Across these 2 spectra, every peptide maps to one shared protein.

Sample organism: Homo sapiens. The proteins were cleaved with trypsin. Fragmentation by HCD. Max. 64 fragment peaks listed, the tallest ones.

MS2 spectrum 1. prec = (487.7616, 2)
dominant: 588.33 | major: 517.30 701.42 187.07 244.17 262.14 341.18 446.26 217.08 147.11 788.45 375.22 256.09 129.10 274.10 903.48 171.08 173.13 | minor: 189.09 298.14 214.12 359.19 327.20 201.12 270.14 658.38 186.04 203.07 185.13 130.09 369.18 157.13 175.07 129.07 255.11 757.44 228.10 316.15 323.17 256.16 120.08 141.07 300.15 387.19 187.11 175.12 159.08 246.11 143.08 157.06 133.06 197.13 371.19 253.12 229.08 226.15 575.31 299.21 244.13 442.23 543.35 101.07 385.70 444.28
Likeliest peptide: AN(deam)SLAAALDK (confident)
Marked peaks:
mz,ion
129.10,y1-H2O
130.09,y1-NH3
143.08,AA internal
147.11,y1
157.13,LA-CO internal
159.08,a2
173.13,SL-CO internal
175.07,N(deam)S-CO internal
185.13,LA internal
187.07,b2
201.12,SL internal
203.07,N(deam)S internal
214.12,AAA internal
244.13,y2-H2O
246.11,a3
256.09,b3-H2O
256.16,LAA internal
262.14,y2
274.10,b3
298.14,N(deam)SL-H2O internal
300.15,ALD internal
316.15,N(deam)SL internal
327.20,LAAA internal
359.19,a4
369.18,b4-H2O
371.19,AALD internal
375.22,y3
387.19,b4
446.26,y4
517.30,y5
588.33,y6
701.42,y7
788.45,y8
903.48,y9

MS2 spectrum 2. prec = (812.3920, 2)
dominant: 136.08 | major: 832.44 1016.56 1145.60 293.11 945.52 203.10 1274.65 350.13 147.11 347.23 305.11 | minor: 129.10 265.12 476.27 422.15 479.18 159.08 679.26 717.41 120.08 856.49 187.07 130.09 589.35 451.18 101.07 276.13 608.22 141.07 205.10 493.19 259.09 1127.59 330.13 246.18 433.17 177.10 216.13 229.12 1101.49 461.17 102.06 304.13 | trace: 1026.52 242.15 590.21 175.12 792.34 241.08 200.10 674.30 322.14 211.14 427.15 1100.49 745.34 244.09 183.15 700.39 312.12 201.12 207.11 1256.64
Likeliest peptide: N(deam)AYEEALDQLETVK (confident)
Marked peaks:
mz,ion
101.07,imm(Q)
102.06,imm(E)
129.10,y1-H2O
130.09,y1-NH3
136.08,imm(Y)
147.11,y1
159.08,a2
187.07,b2
201.12,TV internal
229.12,LD internal
241.08,EE-H2O internal
242.15,QL internal
244.09,DQ internal
246.18,y2
259.09,EE internal
265.12,YE-CO internal
293.11,YE internal
312.12,EEA-H2O internal
322.14,a3
330.13,EEA internal
347.23,y3
350.13,b3
422.15,YEE internal
451.18,a4
461.17,b4-H2O
476.27,y4
479.18,b4
493.19,AYEE internal
589.35,y5
590.21,b5-H2O
608.22,b5
679.26,b6
717.41,y6
792.34,b7
832.44,y7
945.52,y8
1016.56,y9
1127.59,y10-H2O
1145.60,y10
1256.64,y11-H2O
1274.65,y11

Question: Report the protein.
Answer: Myosin-3 (MYH3, P11055).